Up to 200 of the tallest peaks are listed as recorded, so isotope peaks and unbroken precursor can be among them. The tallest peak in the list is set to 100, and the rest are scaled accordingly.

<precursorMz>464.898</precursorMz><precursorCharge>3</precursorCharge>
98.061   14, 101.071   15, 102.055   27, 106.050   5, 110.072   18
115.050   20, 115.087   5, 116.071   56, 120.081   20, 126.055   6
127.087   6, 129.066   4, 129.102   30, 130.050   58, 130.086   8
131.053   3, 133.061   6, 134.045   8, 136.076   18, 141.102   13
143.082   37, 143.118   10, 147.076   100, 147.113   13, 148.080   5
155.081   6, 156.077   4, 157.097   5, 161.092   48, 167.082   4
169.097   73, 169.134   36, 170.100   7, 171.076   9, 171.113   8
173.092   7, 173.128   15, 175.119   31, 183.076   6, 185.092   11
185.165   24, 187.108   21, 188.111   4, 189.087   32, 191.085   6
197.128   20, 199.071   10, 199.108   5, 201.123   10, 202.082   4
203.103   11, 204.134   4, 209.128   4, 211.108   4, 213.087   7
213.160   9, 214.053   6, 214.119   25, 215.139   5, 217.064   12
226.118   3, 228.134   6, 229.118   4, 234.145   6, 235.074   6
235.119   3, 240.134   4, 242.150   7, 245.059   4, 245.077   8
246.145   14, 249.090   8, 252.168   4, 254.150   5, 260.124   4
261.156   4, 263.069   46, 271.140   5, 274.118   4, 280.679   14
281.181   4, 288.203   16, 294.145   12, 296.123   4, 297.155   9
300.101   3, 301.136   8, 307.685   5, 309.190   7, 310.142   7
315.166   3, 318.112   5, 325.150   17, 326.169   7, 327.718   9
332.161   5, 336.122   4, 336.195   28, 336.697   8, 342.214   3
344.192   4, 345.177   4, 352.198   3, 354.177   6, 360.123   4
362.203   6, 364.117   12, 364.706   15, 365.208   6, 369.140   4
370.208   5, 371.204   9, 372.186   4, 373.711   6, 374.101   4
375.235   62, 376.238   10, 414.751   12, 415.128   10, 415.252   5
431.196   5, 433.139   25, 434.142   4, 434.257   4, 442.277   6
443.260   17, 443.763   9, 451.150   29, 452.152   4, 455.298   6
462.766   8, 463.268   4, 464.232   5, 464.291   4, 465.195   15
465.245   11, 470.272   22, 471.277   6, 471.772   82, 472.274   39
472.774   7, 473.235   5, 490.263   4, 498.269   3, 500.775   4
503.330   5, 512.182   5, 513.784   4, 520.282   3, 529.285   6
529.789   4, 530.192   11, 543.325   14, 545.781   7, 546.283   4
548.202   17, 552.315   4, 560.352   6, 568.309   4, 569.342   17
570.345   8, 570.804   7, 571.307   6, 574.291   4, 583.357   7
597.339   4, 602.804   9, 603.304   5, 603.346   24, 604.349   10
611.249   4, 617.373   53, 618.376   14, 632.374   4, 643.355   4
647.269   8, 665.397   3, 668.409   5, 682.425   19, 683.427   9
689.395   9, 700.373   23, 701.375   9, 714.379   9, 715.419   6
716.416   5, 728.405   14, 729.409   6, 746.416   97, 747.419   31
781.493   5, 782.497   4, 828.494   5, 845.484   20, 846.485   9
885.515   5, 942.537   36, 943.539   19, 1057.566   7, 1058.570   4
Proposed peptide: STM[+15.9949]DPVEK[+114.0429]SLR
Reliability: very strong, 99%
Mods: oxidation on M3 and a diglycine remnant of ubiquitin on K8
Intensity explained: 37%
Taxon: Caenorhabditis elegans
Observed mass: 1391.672 Da
Assigned peaks: 746.42 is y5, 471.77 is y7++, 375.24 is y3, 617.37 is y4, 161.09 is a2, 472.27 is y7++ M+1, 942.54 is y7, 189.09 is b2, 175.12 is y1, 747.42 is y5 M+1, 451.15 is b4, 102.06 is immonium E, 433.14 is b4-H2O, 845.48 is y6, 943.54 is y7 M+1, 548.20 is b5, 443.26 is int. K[+114.0429]SL, 288.20 is y2, 364.71 is y5-H2O++, 728.41 is y5-H2O, 618.38 is y4 M+1, 364.12 is int. TM[+15.9949]D, 530.19 is b5-H2O, 376.24 is y3 M+1, 171.08 is b2-H2O, 846.49 is y6 M+1, 602.80 is y9++, 462.77 is y7-H2O++, 647.27 is b6, 309.19 is y4++, 472.77 is y7++ M+2, 1057.57 is y8, 570.80 is y9-CH4SO++, 326.17 is int. PVE, 529.29 is y8++, 571.31 is y9-CH4SO++ M+1, 365.21 is y5-H2O++ M+1, 729.41 is y5-H2O M+1, 373.71 is y5++, 603.30 is y9++ M+1, 318.11 is b3-H2O, 463.27 is y7-H2O++ M+1, 360.12 is int. M[+15.9949]DP, 568.31 is int. PVEK[+114.0429], 529.79 is y8++ M+1, 336.12 is b3, 434.14 is b4-H2O M+1, 1058.57 is y8 M+1, 452.15 is b4 M+1, 520.28 is y8-H2O++

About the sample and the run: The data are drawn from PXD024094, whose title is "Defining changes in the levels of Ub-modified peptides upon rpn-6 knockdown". Sample source (organism): Caenorhabditis elegans. Study of how proteasome loss changes ubiquitinated peptides in young adult Caenorhabditis elegans. Day-5 adult worms were fed control vector RNAi or rpn-6 RNAi, and diGly-modified peptides were enriched and quantified label-free. The sample: material: whole worms; genotype: wild type; time: day 5 of adulthood; extract: diGly (K-ε-GG) peptide enrichment; treatment: vector RNAi (control). Digest: trypsin. Data were collected with HCD fragmentation on Q Exactive HF.